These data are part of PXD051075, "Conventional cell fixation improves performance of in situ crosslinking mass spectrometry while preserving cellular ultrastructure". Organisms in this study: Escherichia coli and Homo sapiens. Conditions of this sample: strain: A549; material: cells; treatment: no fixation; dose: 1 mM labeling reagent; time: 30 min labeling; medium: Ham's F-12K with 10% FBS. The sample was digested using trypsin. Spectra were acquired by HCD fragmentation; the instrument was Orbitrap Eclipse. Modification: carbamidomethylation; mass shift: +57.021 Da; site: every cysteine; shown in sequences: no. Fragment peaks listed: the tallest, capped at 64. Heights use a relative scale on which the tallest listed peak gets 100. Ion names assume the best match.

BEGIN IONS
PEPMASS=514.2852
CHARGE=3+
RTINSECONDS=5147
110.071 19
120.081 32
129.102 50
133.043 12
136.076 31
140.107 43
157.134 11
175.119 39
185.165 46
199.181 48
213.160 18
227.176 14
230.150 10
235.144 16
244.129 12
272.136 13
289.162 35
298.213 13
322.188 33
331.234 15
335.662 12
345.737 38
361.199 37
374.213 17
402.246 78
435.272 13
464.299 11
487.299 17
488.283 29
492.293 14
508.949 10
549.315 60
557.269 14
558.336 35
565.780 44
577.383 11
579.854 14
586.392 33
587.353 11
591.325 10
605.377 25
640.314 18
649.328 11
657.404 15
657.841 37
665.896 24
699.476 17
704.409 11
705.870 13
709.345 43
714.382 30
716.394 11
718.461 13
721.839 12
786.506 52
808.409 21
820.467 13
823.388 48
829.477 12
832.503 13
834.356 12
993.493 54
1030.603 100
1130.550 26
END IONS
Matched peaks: 402.246 y_3; 549.315 y_4; 993.493 y_8; 823.388 y_6; 199.181 a_2; 565.780 y_9^2+; 709.345 y_5; 175.119 y_1; 657.841 y_10^2+; 289.162 y_2; 322.188 int(K[Propionyl]H); 120.081 imm F; 714.382 y_11^2+; 1130.550 y_9; 605.377 b_5; 110.071 imm H; 227.176 b_2; 557.269 y_9-17^2+; 492.293 int(LK[Propionyl]HG); 832.503 b_7; 705.870 y_11-17^2+; 272.136 y_2-17; 435.272 int(LK[Propionyl]H); 298.213 int(LK[Propionyl]); 718.461 b_6; 133.043 imm C(cam); 649.328 y_10-17^2+; 577.383 a_5
Sequence: ILK[Propionyl]HGINCFINR
Match confidence: 90%
Other possibilities: none
Modified residues: propionylation on K3
Molecular formula: C69H113N21O17S
Theoretical neutral mass: 1539.8344 Da
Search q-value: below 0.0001
From protein: T-complex protein 1 subunit beta (CCT2, P78371)
Location: 282-293
Taxon: Homo sapiens
Precursor neutral mass: 1539.834 Da
Order not fixed by the main ion series: none